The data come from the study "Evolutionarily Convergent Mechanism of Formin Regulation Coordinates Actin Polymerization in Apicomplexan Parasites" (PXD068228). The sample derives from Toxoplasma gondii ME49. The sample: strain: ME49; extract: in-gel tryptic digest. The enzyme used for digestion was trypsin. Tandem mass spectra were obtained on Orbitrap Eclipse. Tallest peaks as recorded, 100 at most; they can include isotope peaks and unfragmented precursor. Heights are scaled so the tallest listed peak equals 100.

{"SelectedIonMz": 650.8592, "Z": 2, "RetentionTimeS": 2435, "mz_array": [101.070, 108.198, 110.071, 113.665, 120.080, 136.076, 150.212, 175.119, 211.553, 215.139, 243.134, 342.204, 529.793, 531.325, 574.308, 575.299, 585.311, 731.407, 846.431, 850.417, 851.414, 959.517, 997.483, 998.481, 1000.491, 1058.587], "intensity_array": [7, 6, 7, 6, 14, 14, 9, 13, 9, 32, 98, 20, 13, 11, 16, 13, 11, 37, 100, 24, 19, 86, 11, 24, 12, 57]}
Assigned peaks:
175.12  y1
531.33  y4
731.41  y6
846.43  y7
959.52  y8
1058.59  y9
529.79  y9(2+)
243.13  b2
342.20  b3
585.31  y10-H2O(2+)
215.14  a2
Possible peptides:
#1 LEVIDAEEVKR (99%)
PTMs: none
Molecular formula: C56H97N15O20
Monoisotopic mass: 1299.7034 Da
Precursor error: +0.3 ppm
Bond coverage: 6 of 10
Protein's organism: Toxoplasma gondii
Measured neutral mass: 1299.704 Da
Order taken from the database: L1-E2, A6-E7, E8-K10